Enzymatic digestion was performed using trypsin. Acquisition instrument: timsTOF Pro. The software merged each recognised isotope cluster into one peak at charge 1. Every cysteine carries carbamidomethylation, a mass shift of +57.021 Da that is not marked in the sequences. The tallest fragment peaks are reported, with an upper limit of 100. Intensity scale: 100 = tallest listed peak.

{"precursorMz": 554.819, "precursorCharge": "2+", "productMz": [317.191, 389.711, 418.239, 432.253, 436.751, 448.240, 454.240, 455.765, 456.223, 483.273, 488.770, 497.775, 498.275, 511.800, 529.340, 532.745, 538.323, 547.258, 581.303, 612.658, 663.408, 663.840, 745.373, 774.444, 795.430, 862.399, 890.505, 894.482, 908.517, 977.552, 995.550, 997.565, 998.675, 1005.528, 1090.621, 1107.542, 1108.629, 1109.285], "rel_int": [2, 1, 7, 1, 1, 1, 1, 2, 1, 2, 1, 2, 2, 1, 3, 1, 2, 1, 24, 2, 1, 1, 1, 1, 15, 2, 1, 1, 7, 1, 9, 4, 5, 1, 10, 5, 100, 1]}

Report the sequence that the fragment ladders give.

The uncharged mass of the precursor at m/z 554.819 (2+) is 1107.623 Da.

From the C-terminus, the y series, with water plus one proton (19.018) as its origin:
y? 317.191: +298.173 = residues left unassigned
y? 418.239: +101.048 = T
y? 581.303: +163.064 = Y
y? 795.430: +214.127 = a gap that may be L/I + T (this step gives no order)
y? 908.517: +113.087 = L/I
y? 995.550: +87.033 = S
The gap from the last y ion to the whole peptide (MH+) is 113.08, which corresponds to L/I

That gives LSL[214.127]YT[298.173]; these steps do not settle the rest. Read L as L or I.

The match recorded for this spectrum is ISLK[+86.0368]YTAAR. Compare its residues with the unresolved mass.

214.127 Da is K[+86.0368], whose residues add up to 214.132.
298.173 Da is AAR, whose residues add up to 298.175.
The peptide's calculated mass is 1107.629 Da.

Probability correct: 0.90
Identified fragments: y3 at 317.19, y6-NH3++ at 389.71, y4 at 418.24, b7++ at 432.25, y8++ at 498.28, y5 at 581.30, b6-H2O at 774.44, y6 at 795.43, y7-H2O at 890.51, y7 at 908.52, y8-H2O at 977.55, y8 at 995.55, precursor at 1108.63